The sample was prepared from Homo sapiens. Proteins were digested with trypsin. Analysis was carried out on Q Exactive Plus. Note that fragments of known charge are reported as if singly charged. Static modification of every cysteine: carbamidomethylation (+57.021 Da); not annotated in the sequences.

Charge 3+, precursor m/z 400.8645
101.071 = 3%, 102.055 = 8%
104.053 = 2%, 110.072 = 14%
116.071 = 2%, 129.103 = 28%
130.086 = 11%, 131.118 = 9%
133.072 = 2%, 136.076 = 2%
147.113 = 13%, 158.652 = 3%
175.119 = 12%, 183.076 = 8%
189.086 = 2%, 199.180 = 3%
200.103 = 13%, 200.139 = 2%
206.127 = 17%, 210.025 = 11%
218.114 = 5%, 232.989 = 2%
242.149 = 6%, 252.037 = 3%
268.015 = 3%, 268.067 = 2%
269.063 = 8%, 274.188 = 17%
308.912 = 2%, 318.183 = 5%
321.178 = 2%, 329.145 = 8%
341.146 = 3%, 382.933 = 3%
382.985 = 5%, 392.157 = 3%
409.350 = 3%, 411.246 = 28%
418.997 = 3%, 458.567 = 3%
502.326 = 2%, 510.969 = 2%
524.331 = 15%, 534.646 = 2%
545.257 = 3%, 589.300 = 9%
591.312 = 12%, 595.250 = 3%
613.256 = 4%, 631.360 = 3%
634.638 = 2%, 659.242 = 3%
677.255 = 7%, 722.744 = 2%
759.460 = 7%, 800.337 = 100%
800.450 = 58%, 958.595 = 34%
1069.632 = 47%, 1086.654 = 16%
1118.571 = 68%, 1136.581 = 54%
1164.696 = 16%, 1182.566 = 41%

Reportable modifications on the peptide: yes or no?
Yes (oxidation on M2).

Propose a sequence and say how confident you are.
- EM(ox)RDELHVR | 0.98

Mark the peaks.
175.119: y1, 274.188: y2, 411.246: y3, 206.127: y3^2+, 524.331: y4, 677.255: b5, 318.183: y5-18^2+, 613.256: b5-64, 659.242: b5-18, 102.055: a1, 104.053: imm. M, 110.072: imm. H

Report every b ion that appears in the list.
b5.

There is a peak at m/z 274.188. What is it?
m/z 274.188, ion y2, the last 2 residues (VR), charge 1+.

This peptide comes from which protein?
E3 UFM1-protein ligase 1 (UFL1, O94874), residues 65 to 73.

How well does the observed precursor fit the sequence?
Compared with the calculated m/z (400.8645), the error amounts to 0.0 ppm.